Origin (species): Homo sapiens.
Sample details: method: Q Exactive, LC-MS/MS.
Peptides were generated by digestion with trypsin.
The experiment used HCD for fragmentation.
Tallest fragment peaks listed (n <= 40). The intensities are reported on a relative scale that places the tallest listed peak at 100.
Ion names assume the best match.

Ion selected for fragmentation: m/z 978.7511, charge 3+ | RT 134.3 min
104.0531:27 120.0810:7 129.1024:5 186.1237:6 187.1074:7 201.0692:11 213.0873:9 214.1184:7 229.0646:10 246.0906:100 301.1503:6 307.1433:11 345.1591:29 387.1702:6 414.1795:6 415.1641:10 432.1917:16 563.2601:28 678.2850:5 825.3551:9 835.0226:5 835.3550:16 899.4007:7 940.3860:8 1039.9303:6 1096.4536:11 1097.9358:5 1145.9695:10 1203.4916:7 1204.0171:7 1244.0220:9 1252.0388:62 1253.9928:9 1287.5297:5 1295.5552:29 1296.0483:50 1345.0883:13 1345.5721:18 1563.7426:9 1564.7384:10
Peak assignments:
- imm(M), 104.05
- imm(F), 120.08
- y1-H2O, 129.10
- int NV-CO, 186.12
- int VS, 187.11
- int PD, 213.09
- int NV, 214.12
- b2-NH3, 229.06
- b2, 246.09
- int NVS, 301.15
- y2, 307.14
- b3, 345.16
- b4-H2O, 414.18
- b4-NH3, 415.16
- b4, 432.19
- y5, 563.26
- y6, 678.29
- y7, 825.36
- y8, 940.39
- y18^2, 1096.45
- y20^2, 1203.49
- y21^2, 1252.04
- y22^2, 1295.56
- y22^2 13C, 1296.05
- y23^2, 1345.09
Call: MNVSPDVNYEELARC[Carbamidomethyl]TDDFN[Deamidated]GAQC[Carbamidomethyl]K [very likely, 90%]
Modifications: carbamidomethylation on C15, deamidation on N20 and carbamidomethylation on C24 | Molecular formula: C120H184N34O46S3 | Mass error: +1.7 ppm | Source protein: 26S proteasome regulatory subunit 6A (PSMC3, P17980) | Species: Homo sapiens | Precursor neutral mass: 2933.231 Da | Order not shown by the fragments: M1-N2, D6-V7, N8-D17, G21-Q23, C24-K25